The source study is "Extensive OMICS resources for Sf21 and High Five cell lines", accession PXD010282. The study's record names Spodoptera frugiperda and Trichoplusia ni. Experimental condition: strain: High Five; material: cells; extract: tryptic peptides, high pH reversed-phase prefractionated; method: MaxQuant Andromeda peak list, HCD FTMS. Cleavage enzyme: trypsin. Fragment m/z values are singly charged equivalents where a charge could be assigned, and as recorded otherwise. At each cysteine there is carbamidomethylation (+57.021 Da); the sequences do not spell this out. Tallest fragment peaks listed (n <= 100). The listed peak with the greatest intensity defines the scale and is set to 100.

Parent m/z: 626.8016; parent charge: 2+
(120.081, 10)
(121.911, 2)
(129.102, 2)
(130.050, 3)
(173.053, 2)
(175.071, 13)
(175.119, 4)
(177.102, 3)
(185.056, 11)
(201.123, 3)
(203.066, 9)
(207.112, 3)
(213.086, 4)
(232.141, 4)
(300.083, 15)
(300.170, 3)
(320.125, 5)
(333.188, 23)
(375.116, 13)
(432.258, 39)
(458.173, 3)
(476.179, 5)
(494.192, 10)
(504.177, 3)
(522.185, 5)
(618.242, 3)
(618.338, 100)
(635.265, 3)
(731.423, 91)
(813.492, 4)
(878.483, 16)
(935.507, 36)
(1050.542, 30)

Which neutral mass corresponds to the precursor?
1251.589 Da, i.e. (m/z − 1.00728) × 2.

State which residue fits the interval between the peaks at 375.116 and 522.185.
The gap comes to 147.069. The residue that fits is phenylalanine (F), residue mass 147.068.

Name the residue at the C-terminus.
That is arginine (R).

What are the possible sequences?
DSDGFLWVTGR (prob. 99%)

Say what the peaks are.
- Imm-F, 120.081
- a2, 175.071
- y1, 175.119
- b2-18, 185.056
- internal VT, 201.123
- b2, 203.066
- y2, 232.141
- b3-18, 300.083
- internal LW, 300.170
- internal DGF, 320.125
- y3, 333.188
- b4, 375.116
- y4, 432.258
- a5, 494.192
- b5-18, 504.177
- b5, 522.185
- y5, 618.338
- b6, 635.265
- y6, 731.423
- y7, 878.483
- y8, 935.507
- y9, 1050.542

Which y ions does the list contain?
y1, y2, y3, y4, y5, y6, y7, y8 and y9.